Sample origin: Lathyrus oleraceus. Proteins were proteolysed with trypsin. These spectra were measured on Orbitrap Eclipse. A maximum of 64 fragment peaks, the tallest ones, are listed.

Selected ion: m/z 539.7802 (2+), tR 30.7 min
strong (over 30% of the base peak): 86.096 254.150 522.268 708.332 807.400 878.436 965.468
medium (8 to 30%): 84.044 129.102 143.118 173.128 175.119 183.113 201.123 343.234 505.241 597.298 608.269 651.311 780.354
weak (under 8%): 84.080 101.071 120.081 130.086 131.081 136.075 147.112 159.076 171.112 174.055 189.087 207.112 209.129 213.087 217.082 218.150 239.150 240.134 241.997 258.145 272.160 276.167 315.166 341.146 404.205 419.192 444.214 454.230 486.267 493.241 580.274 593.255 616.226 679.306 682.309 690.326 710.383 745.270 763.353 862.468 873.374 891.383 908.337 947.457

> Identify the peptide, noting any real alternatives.
1. ISAVGEPSYR - 99%

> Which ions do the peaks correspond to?
175.12 = y1; 522.27 = y4; 651.31 = y5; 708.33 = y6; 807.40 = y7; 404.21 = y7^2; 878.44 = y8; 965.47 = y9; 201.12 = b2; 272.16 = b3; 505.24 = y4-NH3; 690.33 = y6-H2O; 947.46 = y9-H2O; 183.11 = b2-H2O; 254.15 = b3-H2O; 173.13 = a2; 131.08 = int(SA-CO); 143.12 = int(AV-CO); 159.08 = int(SA); 171.11 = int(AV); 240.13 = int(SAV-H2O); 258.15 = int(SAV); 315.17 = int(SAVG); 84.04 = Imm-E-H2O; 86.10 = Imm-L/I; 136.08 = Imm-Y

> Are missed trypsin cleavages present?
No, none.